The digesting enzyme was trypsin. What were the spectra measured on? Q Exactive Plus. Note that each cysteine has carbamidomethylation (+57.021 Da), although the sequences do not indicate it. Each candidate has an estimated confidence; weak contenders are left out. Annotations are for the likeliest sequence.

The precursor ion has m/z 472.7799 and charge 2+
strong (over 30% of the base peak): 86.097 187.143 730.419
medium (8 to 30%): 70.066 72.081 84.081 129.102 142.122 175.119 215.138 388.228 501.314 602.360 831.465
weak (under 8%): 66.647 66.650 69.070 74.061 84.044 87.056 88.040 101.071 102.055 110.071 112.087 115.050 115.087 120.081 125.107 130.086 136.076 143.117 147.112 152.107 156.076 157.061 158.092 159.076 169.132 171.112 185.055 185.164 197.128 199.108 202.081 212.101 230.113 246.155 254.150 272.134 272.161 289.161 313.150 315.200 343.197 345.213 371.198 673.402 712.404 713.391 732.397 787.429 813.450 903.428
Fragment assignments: 175.119: y1 | 289.161: y2 | 388.228: y3 | 501.314: y4 | 602.360: y5 | 673.402: y6 | 730.419: y7 | 831.465: y8 | 215.138: b2 | 272.161: b3 | 343.197: b4 | 158.092: y1-NH3 | 272.134: y2-NH3 | 371.198: y3-NH3 | 712.404: y7-H2O | 713.391: y7-NH3 | 813.450: y8-H2O | 197.128: b2-H2O | 254.150: b3-H2O | 187.143: a2 | 315.200: a4 | 159.076: int. TG | 212.101: int. TGA-H2O | 230.113: int. TGA | 72.081: immonium V | 74.061: immonium T | 86.097: immonium L/I | 87.056: immonium N | 112.087: immonium R-NH3
Likeliest peptide: ITGATIVNR (99%)
Elemental formula: C40H73N13O13 | Calculated monoisotopic mass: 943.5451 Da | Mass error: +0.2 ppm | Cleavages seen: 8 of 8 | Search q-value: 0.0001 | Taxon: Plasmodium berghei | Precursor neutral mass: 943.545 Da